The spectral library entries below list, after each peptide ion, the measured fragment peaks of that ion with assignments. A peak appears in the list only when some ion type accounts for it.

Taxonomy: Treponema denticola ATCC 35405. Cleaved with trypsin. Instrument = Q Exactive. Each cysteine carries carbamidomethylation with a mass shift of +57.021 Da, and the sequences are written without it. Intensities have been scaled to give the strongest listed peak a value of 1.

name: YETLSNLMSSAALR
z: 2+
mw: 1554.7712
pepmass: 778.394
ions:
  136.076: 1.000  # imm Y
  175.119: 0.297  # y1
  187.144: 0.230  # internal-TL-CO
  197.128: 0.461  # internal-TL-H2O
  201.123: 0.094  # internal-LS
  202.084: 0.104  # internal-SN
  215.139: 0.108  # internal-TL
  265.118: 0.372  # a2
  293.113: 0.401  # b2
  315.167: 0.076  # internal-LSN
  376.150: 0.182  # b3-H2O
  394.161: 0.143  # b3
  517.314: 0.080  # y5
  604.343: 0.178  # y6
  735.381: 0.370  # y7
  848.466: 0.174  # y8
  962.506: 0.174  # y9
  1049.539: 0.411  # y10
  1162.627: 0.113  # y11
  1263.674: 0.128  # y12
Est. probability: 99%

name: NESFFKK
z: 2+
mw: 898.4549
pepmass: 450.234
ions:
  120.081: 0.852  # imm F
  129.102: 1.000  # y1-H2O
  130.086: 0.318  # y1-NH3
  147.113: 0.379  # y1
  207.113: 0.226  # internal-SF-CO
  216.098: 0.234  # a2
  226.082: 0.114  # b2-H2O
  235.108: 0.125  # internal-SF
  244.093: 0.103  # b2
  257.197: 0.067  # y2-H2O
  275.208: 0.174  # y2
  276.171: 0.250  # internal-FK
  422.276: 0.131  # y3
  569.342: 0.074  # y4
  656.376: 0.166  # y5
  785.417: 0.042  # y6
Est. probability: 99%

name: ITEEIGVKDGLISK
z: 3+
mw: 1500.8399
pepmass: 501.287
ions:
  129.102: 1.000  # y1-H2O
  130.086: 0.403  # y1-NH3
  147.113: 0.555  # y1
  187.144: 0.279  # a2
  197.128: 0.107  # b2-H2O
  215.139: 0.159  # b2
  216.134: 0.110  # y2-H2O
  234.145: 0.375  # y2
  286.140: 0.134  # internal-DGL
  360.140: 0.178  # internal-TEE
  414.235: 0.148  # internal-KDGL
  517.335: 0.143  # y5
  632.362: 0.218  # y6
  760.457: 0.098  # y7
  916.548: 0.114  # y9
Est. probability: 99%

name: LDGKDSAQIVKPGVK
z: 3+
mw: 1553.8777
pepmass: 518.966
ions:
  129.102: 1.000  # y1-H2O
  130.086: 0.232  # y1-NH3
  147.113: 0.220  # y1
  201.123: 0.124  # a2
  228.171: 0.061  # y2-H2O
  229.118: 0.094  # b2
  246.182: 0.060  # y2
  254.150: 0.217  # internal-PGV
  301.151: 0.083  # internal-DGK
  303.203: 0.069  # y3
  382.246: 0.167  # y4-H2O
  400.256: 0.904  # y4
  402.160: 0.067  # internal-DSAQ
  416.178: 0.093  # internal-DGKD
  528.351: 0.225  # y5
  627.420: 0.210  # y6
  740.503: 0.133  # y7
  815.388: 0.081  # b8
Est. probability: 99%

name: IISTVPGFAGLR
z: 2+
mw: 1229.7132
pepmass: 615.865
ions:
  120.081: 0.269  # imm F
  155.082: 0.070  # internal-PG
  158.092: 0.054  # y1-NH3
  173.128: 0.051  # internal-IS-CO
  175.119: 0.266  # y1
  183.113: 0.059  # internal-IS-H2O
  199.180: 0.599  # a2
  201.123: 0.118  # internal-IS
  227.175: 0.311  # b2
  296.197: 0.061  # b3-H2O
  302.148: 0.080  # internal-PGF
  359.207: 0.046  # y7^2
  373.186: 0.054  # internal-PGFA
  397.246: 0.073  # b4-H2O
  430.208: 0.044  # internal-PGFAG
  620.353: 0.059  # y6
  700.379: 0.132  # y7-NH3
  717.404: 1.000  # y7
  816.471: 0.072  # y8
  917.523: 0.073  # y9
  1004.552: 0.563  # y10
Est. probability: 99%